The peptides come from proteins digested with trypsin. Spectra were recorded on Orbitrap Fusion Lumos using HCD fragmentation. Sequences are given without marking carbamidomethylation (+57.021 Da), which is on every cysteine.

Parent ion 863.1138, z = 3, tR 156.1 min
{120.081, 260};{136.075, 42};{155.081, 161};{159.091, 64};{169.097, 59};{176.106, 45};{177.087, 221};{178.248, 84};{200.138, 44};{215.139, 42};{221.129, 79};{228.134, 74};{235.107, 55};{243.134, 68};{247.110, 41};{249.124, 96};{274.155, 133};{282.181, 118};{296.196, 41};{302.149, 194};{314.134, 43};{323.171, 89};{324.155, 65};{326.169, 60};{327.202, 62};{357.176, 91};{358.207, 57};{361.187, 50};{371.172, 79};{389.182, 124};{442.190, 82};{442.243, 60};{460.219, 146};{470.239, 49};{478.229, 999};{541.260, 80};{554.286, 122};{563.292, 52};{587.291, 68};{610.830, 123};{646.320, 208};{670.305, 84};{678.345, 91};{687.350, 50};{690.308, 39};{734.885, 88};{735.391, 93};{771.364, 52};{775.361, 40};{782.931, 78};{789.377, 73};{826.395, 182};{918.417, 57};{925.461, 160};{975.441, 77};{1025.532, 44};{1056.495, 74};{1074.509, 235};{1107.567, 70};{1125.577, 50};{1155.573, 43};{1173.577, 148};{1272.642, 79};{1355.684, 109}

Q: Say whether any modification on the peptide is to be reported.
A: No, there is none to report.

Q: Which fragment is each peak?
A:
  177.087 y2
  324.155 y3
  478.229 y5
  646.320 y7
  775.361 y8
  249.124 b2
  690.308 b6
  789.377 b7
  918.417 b8
  975.441 b9
  1074.509 b10
  1173.577 b11
  1272.642 b12
  460.219 y5-H2O
  771.364 b7-H2O
  1056.495 b10-H2O
  1155.573 b11-H2O
  1355.684 b13-H2O
  221.129 a2
  155.081 int. PG
  169.097 int. PA
  200.138 int. QV-CO
  215.139 int. TL
  228.134 int. QV
  235.107 int. FS
  243.134 int. LE
  302.149 int. PGF
  314.134 int. PSE
  323.171 int. PAPG
  327.202 int. LVN
  357.176 int. EQV
  389.182 int. PGFS
  442.190 int. PSEQ
  470.239 int. PAPGF
  541.260 int. PSEQV
  670.305 int. PSEQVE
  120.081 F immonium

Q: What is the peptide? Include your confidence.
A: FTPSEQVEGVVVTLVNLEPAPGFSA (99%)